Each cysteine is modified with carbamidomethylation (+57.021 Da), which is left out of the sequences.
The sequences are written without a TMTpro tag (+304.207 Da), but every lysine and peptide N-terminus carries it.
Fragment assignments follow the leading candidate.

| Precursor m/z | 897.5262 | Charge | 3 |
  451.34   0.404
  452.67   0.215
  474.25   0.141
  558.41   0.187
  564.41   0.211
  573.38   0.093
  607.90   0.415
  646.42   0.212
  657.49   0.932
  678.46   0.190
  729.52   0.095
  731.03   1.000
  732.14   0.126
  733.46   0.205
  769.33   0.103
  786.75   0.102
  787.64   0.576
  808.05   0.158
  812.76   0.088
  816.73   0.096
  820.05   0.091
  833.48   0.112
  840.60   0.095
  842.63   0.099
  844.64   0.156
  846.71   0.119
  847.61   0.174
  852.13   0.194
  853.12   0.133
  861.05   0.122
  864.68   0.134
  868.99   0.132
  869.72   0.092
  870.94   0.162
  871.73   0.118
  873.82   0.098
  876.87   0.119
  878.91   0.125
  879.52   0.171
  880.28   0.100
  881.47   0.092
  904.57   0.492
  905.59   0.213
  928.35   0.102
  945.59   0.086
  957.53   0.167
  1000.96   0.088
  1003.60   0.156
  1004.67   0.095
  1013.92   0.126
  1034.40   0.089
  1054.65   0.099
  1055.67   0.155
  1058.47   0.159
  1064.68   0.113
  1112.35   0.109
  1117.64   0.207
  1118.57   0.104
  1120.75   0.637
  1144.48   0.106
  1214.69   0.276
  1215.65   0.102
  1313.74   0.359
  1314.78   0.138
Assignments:
b11++: 731.03
b10++: 657.49
b18++: 1120.75
b12++: 787.64
y5+: 904.57
b9++: 607.90
y1+: 451.34
b10+: 1313.74
b9+: 1214.69
y5+ isotope: 905.59
b3+: 646.42
y2+: 564.41
y7+: 1117.64
b4+: 733.46
y3+: 678.46
y6+: 1003.60
b13++: 844.64
b10+ isotope: 1314.78
y7+ isotope: 1118.57
b9+ isotope: 1215.65
y13++: 873.82
y6+ isotope: 1004.67
b6+: 945.59
Sequences that fit: {"N[Deamidated]LISPDLGVVFLNVPENLK": 0.95}
Mods: deamidation on N1; Molecular formula: C112[13C]14H206N24[15N]4O35; Theoretical neutral mass: 2689.5551 Da; Neutral mass: 2689.557 Da; Residues the ladder does not order: N1-I3, P5-D6, L7-V9, P15-E16

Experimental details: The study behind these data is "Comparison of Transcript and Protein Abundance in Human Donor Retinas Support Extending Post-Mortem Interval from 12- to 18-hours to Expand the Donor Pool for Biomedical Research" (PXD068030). This sample is of Homo sapiens origin. The sample: material: retina (macular punch inferior to fovea); mixed in multiplex: post-mortem interval 12 h and 18 h, 7 donors; fraction: high pH fraction 32% acetonitrile. The enzyme used for digestion was trypsin. The fragmentation method was CID, and the measurements were made on Orbitrap Eclipse. Fragment m/z values are accurate only to about 0.5.